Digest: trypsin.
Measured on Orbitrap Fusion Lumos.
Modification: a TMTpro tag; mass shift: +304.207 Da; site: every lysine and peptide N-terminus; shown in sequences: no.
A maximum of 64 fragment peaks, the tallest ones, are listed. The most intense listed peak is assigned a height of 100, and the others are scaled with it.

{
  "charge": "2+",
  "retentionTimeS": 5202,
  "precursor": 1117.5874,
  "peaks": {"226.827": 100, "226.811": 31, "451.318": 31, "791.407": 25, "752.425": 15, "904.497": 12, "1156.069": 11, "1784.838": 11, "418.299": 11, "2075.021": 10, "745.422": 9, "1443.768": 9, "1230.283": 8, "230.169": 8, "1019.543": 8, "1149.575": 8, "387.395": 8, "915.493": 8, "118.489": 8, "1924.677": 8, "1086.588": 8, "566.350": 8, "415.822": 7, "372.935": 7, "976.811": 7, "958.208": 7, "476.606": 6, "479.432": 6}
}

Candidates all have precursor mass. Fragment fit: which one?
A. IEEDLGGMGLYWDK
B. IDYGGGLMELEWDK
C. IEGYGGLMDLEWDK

Answer: A (IEEDLGGMGLYWDK). The counts of b and y ions that match are 9 for A, 4 for B and 4 for C.

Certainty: 99%
Interpreted peaks:
- b1, 418.299
- y1, 451.318
- y2, 566.350
- y3, 752.425
- b4, 791.407
- b5, 904.497
- y4, 915.493
- b8, 1149.575
- y10, 1443.768